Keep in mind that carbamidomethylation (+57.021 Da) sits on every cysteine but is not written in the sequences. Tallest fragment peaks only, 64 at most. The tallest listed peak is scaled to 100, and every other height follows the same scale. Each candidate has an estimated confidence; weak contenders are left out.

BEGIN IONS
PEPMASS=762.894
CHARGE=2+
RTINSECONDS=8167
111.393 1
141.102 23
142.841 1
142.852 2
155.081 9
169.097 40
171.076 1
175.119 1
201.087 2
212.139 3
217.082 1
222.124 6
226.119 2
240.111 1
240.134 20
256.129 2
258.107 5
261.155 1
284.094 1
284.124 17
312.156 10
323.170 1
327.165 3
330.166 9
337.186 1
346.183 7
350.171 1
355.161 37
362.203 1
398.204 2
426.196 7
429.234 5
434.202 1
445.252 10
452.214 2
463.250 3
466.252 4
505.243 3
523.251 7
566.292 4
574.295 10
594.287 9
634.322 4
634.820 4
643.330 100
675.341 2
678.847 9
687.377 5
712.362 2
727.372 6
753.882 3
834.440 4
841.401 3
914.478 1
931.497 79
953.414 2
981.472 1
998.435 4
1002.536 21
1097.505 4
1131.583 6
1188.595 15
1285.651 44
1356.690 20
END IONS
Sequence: APAPGEAPFIEVGNR
Probability: 99%
Modifications: none; Formula: C68H105N19O21; Matched intensity: 88%; Cleavages seen: 13 of 14; Residues whose order the peaks leave open: G13-N14
Assigned peaks: {"141.102": "a2", "155.081": "PG internal", "169.097": "b2", "175.119": "y1", "201.087": "EA internal", "212.139": "a3", "222.124": "b3-18", "226.119": "APG internal", "240.134": "b3", "258.107": "GEA internal", "284.124": "PGE internal", "323.170": "PAPG internal", "337.186": "b4", "346.183": "y3", "355.161": "APGE internal", "445.252": "y4", "452.214": "PAPGE internal", "466.252": "y8^2", "505.243": "b6-18", "523.251": "b6", "566.292": "y10^2", "574.295": "y5", "594.287": "b7", "634.322": "y12-18^2", "634.820": "y12-17^2", "643.330": "y12^2", "678.847": "y13^2", "687.377": "y6", "727.372": "y14^2", "753.882": "prec-18^2", "834.440": "y7", "914.478": "y8-17", "931.497": "y8", "1002.536": "y9", "1131.583": "y10", "1188.595": "y11", "1285.651": "y12", "1356.690": "y13"}

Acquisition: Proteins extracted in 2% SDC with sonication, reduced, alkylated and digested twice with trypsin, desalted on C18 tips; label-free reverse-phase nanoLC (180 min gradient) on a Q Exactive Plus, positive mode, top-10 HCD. Recorded for this sample: organism: Synechococcus; treatment: cyanophage infection. The protease here was trypsin. The method of fragmentation was HCD.